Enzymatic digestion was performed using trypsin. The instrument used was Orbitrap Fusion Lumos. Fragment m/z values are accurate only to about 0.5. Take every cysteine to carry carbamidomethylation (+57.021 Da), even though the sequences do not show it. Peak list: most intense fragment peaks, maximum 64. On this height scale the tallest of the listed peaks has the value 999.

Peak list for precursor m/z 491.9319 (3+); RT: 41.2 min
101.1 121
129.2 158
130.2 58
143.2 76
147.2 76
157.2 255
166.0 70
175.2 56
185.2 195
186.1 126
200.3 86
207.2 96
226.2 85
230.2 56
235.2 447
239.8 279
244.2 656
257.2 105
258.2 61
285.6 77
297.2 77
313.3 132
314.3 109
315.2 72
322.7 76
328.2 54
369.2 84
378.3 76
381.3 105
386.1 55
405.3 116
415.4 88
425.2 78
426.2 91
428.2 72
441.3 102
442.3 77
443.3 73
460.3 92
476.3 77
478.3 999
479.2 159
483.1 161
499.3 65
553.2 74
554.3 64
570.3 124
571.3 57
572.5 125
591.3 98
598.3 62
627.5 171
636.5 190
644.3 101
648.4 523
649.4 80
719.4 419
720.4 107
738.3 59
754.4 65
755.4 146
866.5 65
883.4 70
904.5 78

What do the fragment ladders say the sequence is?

Given a precursor m/z of 491.9319 and a charge of 3+, the neutral mass equals 1472.774 Da.

y series, C-terminal residue first, counted from water plus a proton (19.018):
y1 147.2: +128.2 = K/Q
y2 244.2: +97.0 = P
y3 381.3: +137.1 = H
y4 478.3: +97.0 = P
y5 591.3: +113.0 = L/I
y6 648.4: +57.1 = G
y7 719.4: +71.0 = A
y9 904.5: +185.1 = a gap that may be A + N, or G + K/Q (this step gives no order)
Whole peptide (MH+) minus the last y ion: 569.3 = a gap that this step does not resolve

From a start of one proton (1.007), the b ions read from the N-terminal end:
b2 185.2: +184.2 = a gap that may be A + L/I, or P + S (this step gives no order)
b3 313.3: +128.1 = K/Q
b4 441.3: +128.0 = K/Q
b5 570.3: +129.0 = E
b7 755.4: +185.1 = a gap that may be A + N, or G + K/Q (this step gives no order)
b(n) 883.4: +128.0 = a gap that may be K/Q, or A + G (this step gives no order)

Together the steps give (184.2 Da)(K/Q)(K/Q)E(185.1 Da)AGLPHP(K/Q), with each open stretch written as its mass. L = Leu or Ile.

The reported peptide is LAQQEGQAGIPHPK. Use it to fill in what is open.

The gap of 184.2 is LA, calculated 184.121.
The gap of 185.1 is GQ, calculated 185.080.
Peptide mass: 1472.774 Da (calculated).

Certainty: confident
Explained peaks:
- y1-H2O, 129.2
- y1, 147.2
- a2, 157.2
- b2, 185.2
- y2-H2O, 226.2
- y4++, 239.8
- y2, 244.2
- b3, 313.3
- b7-H2O++, 369.2
- b7++, 378.3
- y3, 381.3
- b4, 441.3
- y4-H2O, 460.3
- y4, 478.3
- y4 isotope, 479.2
- b5-NH3, 553.2
- b5, 570.3
- b5 isotope, 571.3
- y11-H2O++, 572.5
- y5, 591.3
- y12-H2O++, 636.5
- y6, 648.4
- y6 isotope, 649.4
- y7, 719.4
- y7 isotope, 720.4
- b7, 755.4
- b9-NH3, 866.5
- b9, 883.4
- y9, 904.5